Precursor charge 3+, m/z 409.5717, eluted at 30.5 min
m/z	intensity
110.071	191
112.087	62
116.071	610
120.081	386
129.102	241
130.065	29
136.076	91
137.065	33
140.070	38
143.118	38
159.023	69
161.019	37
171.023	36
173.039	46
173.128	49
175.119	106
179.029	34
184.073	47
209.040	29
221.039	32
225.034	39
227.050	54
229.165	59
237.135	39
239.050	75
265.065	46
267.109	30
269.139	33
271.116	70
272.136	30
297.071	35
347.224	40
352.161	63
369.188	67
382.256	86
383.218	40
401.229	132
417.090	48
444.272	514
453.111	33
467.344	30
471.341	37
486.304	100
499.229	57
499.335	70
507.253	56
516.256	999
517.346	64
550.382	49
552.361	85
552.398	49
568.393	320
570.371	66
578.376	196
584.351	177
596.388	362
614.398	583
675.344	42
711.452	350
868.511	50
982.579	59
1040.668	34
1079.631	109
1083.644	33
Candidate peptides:
1. FPRDPKRLTP - high
Modified residues: none | Chemical formula: C56H91N17O14 | Explained intensity: 54% | Cleavages seen: 7 of 9 | Organism: Homo sapiens | Neutral mass: 1225.693 Da | Stretches of unproven order: R7-T9
Peak identities: 116.071 [y(1) +P], 486.304 [y(4) +RLT], 614.398 [y(5) +K], 711.452 [y(6) +P], 982.579 [y(8) +RD], 1079.631 [y(9) +P], 401.229 [b(3) +FPR], 516.256 [b(4) +D], 596.388 [y(5)-H2O], 347.224 [y(6)-H2O++], 383.218 [b(3)-H2O], 499.229 [b(4)-NH3], 272.136 [RD internal], 369.188 [PRD internal], 382.256 [PKR internal], 499.335 [KRLT internal], 112.087 [Imm-R-NH3], 120.081 [Imm-F]

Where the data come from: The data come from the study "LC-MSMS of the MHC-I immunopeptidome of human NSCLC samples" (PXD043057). The specimen is from Homo sapiens. Recorded for this sample: material: lung tumor tissue; clinical group: non-small cell lung carcinoma; extract: MHC class I immunoprecipitation (W6/32), eluted peptides. There was no protease digestion in this experiment. Run on orbitrap.